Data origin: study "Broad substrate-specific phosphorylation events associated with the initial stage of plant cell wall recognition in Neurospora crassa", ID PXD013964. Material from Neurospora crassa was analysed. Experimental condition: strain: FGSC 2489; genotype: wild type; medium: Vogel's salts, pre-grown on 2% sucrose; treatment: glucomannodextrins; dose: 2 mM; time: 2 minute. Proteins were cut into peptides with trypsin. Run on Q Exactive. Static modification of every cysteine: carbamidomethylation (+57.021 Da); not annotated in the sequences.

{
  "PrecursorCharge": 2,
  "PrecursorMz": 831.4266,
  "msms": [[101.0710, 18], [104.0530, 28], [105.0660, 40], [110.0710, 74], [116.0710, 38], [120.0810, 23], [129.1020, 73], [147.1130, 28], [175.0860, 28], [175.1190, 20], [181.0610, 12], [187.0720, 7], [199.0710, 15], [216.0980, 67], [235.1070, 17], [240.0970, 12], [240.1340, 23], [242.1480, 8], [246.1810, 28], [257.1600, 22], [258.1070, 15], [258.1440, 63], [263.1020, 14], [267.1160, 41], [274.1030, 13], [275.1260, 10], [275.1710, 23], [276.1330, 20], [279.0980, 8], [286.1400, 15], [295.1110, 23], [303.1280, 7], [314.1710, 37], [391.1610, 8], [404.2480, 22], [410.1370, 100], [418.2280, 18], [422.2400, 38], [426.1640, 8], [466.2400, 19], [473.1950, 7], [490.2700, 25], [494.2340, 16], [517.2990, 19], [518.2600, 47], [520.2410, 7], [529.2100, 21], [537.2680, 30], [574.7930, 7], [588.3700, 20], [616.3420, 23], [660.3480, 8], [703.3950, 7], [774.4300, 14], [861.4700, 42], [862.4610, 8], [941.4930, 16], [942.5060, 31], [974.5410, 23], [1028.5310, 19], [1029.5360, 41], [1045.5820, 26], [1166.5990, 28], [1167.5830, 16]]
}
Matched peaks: 147.1130 = y1 +K, 404.2480 = y3 +KE, 588.3700 = y5 +AL, 703.3950 = y6 +D, 774.4300 = y7 +A, 861.4700 = y8 +S, 974.5410 = y9 +L, 1045.5820 = y10 +A, 216.0980 = b2 +SQ, 303.1280 = b3 +S, 129.1020 = y1-18, 258.1440 = y2-18, 199.0710 = b2-17, 258.1070 = int ADA, 274.1030 = int SGE, 101.0710 = immonium Q
Plausible peptides:
1. SQSGEQALSADALKEK - 90%
Chemical formula: C68H116N20O28
Calculated mass: 1660.8268 Da
Share of listed intensity explained: 29%
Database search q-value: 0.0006
Observed mass: 1660.839 Da
Order not fixed by the main ion series: S1-Q2, G4-Q6, A12-L13, K14-E15